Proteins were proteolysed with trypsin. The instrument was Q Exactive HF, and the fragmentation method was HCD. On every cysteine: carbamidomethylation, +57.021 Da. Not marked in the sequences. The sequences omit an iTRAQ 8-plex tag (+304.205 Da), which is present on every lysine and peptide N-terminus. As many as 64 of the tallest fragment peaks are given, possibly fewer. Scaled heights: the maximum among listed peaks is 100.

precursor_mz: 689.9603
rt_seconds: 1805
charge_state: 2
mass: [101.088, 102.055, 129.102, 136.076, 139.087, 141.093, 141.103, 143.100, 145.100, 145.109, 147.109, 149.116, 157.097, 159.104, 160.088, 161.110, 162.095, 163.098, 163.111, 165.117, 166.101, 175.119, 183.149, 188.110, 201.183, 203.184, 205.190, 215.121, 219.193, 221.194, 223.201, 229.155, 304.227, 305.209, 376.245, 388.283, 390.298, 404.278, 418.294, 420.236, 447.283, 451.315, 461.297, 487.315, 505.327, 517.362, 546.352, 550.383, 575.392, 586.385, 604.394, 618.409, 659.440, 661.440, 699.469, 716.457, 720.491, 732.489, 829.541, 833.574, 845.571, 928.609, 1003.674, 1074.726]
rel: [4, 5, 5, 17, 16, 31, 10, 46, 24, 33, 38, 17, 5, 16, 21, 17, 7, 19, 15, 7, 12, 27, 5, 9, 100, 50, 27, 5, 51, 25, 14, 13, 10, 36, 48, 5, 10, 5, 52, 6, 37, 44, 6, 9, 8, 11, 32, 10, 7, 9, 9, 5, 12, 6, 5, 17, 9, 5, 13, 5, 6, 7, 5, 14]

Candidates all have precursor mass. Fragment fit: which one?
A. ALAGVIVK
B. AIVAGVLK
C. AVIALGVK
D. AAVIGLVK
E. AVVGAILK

D
Matched b and y ions: 7 for A, 7 for B, 8 for C, 12 for D and 4 for E.

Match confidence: high
Peak annotations:
  451.32 y(1)
  550.38 y(2)
  720.49 y(4)
  833.57 y(5)
  1003.67 y(7)
  376.25 b(1)
  447.28 b(2)
  546.35 b(3)
  659.44 b(4)
  716.46 b(5)
  829.54 b(6)
  928.61 b(7)
  305.21 intact tag